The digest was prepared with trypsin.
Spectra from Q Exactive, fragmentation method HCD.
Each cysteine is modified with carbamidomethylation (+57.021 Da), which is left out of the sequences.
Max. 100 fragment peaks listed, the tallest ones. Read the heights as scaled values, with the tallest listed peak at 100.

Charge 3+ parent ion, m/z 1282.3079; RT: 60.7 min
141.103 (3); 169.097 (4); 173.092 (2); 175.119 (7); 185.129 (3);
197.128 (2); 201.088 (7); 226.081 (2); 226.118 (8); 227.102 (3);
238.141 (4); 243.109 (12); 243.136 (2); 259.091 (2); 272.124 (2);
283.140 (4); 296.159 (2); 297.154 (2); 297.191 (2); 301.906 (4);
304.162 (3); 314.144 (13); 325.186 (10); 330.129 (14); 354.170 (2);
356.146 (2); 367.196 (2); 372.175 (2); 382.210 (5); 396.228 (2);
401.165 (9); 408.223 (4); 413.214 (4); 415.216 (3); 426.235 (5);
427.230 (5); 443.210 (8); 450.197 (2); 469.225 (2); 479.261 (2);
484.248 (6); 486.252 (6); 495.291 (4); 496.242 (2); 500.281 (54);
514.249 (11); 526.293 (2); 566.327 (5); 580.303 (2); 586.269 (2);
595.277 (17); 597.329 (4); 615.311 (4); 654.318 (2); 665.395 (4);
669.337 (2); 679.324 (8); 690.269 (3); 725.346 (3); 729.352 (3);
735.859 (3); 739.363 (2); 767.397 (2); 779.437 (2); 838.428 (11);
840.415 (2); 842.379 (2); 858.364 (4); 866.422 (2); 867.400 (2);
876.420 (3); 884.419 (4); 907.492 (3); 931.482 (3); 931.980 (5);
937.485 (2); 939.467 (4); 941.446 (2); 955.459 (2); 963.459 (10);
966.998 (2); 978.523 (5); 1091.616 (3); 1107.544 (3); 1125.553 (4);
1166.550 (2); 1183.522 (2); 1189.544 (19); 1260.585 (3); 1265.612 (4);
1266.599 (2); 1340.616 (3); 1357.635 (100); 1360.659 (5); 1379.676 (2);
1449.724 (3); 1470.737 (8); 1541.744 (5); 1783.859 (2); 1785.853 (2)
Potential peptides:
  AEEIAPQVTWGTNPGQVIAVNQAIPAPESFNDPVER (firm)
Modifications: none
Mass error: -1.3 ppm
Explained intensity: 77%
Bonds covered: 21 of 35
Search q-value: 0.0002
Observed mass: 3843.902 Da
Order not fixed by the main ion series: A1-E2, P6-Q7, G11-V20, N21-Q22, P27-E28, P33-V34
Assigned peaks:
- y1, 175.119
- y2, 304.162
- y4, 500.281
- y5, 615.311
- y6, 729.352
- y7, 876.420
- y8, 963.459
- y10, 1189.544
- y10 2+, 595.277
- y11, 1260.585
- y12, 1357.635
- y12 2+, 679.324
- y13, 1470.737
- y13 2+, 735.859
- y14, 1541.744
- y16, 1783.859
- b2, 201.088
- b3, 330.129
- b4, 443.210
- b5, 514.249
- b7, 739.363
- b8, 838.428
- b9, 939.467
- b10, 1125.553
- y10-H2O 2+, 586.269
- y12-NH3, 1340.616
- b5-H2O, 496.242
- b10-H2O, 1107.544
- b12-H2O, 1265.612
- b12-NH3, 1266.599
- a2, 173.092
- a4, 415.216
- a5, 486.252
- int(AP-CO), 141.103
- int(AP), 169.097
- int(IA), 185.129
- int(PV), 197.128
- int(PQ), 226.118
- int(PE), 227.102
- int(NQ), 243.109
- int(EE), 259.091
- int(PGQ), 283.140
- int(APQ), 297.154
- int(NQA), 314.144
- int(PQV), 325.186
- int(EEI), 372.175
- int(PGQV), 382.210
- int(AVNQ), 413.214
- int(PQVT), 426.235
- int(NQAI), 427.230
- int(PGQVI), 495.291
- int(PGQVIA), 566.327
- int(PQVTWG), 669.337
- int(PESFND), 690.269